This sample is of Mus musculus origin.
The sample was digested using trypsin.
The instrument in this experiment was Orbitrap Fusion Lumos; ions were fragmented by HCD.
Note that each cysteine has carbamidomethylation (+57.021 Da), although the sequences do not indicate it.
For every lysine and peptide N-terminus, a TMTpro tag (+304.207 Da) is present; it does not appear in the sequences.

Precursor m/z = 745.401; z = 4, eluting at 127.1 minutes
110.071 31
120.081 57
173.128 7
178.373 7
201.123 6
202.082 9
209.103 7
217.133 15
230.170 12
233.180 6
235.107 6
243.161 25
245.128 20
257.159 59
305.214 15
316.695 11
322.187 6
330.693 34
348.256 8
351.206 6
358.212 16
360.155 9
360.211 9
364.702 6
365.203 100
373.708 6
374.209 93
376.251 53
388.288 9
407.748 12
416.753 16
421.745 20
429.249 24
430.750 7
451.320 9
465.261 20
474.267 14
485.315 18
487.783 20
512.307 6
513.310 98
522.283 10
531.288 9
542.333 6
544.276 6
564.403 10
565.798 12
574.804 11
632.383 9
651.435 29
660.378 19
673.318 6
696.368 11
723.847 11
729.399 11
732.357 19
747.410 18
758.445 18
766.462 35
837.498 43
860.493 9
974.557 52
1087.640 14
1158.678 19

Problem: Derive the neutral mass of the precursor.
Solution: Result 2977.575 Da; calc: (m/z − 1.00728) × 4.

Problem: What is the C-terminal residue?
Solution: Leucine or isoleucine [L/I].

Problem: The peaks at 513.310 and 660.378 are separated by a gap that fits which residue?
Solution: The residue mass of phenylalanine (F) is 147.068, which matches the gap of 147.068.

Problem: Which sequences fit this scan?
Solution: AHFSISNSAEDPFIAIHADSKL
Reliability: very strong
Other contenders: -

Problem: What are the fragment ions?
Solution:
m/z 110.071: imm. H
m/z 120.081: imm. F
m/z 173.128: int. SI-CO
m/z 201.123: int. SI
m/z 202.082: int. SN
m/z 209.103: int. HA
m/z 217.133: int. PF-CO
m/z 235.107: int. FS
m/z 245.128: int. PF
m/z 257.159: b2 2+
m/z 305.214: cleaved tag
m/z 322.187: int. AIH
m/z 330.693: b3 2+
m/z 348.256: a1
m/z 358.212: int. PFI
m/z 360.155: int. DPF
m/z 365.203: b4-H2O 2+
m/z 374.209: b4 2+
m/z 376.251: b1
m/z 421.745: b5-H2O 2+
m/z 429.249: int. PFIA
m/z 430.750: b5 2+
m/z 465.261: b6-H2O 2+
m/z 474.267: b6 2+
m/z 485.315: a2
m/z 487.783: y6 2+
m/z 513.310: b2
m/z 522.283: b7-H2O 2+
m/z 531.288: b7 2+
m/z 542.333: int. PFIAI
m/z 564.403: y2
m/z 565.798: b8-H2O 2+
m/z 574.804: b8 2+
m/z 632.383: a3
m/z 651.435: y3
m/z 660.378: b3
m/z 723.847: b11-NH3 2+
m/z 729.399: b4-H2O
m/z 732.357: b11 2+
m/z 747.410: b4
m/z 758.445: y11 2+
m/z 766.462: y4
m/z 837.498: y5
m/z 860.493: b5
m/z 974.557: y6
m/z 1087.640: y7
m/z 1158.678: y8

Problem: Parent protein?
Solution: Pancreatic alpha-amylase 2a5 (Amy2a5, P00688), residues 487 to 508 (other genes whose proteins hold it: 2).

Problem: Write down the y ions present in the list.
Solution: y2, y3, y4, y5, y6, y7, y8 and y11.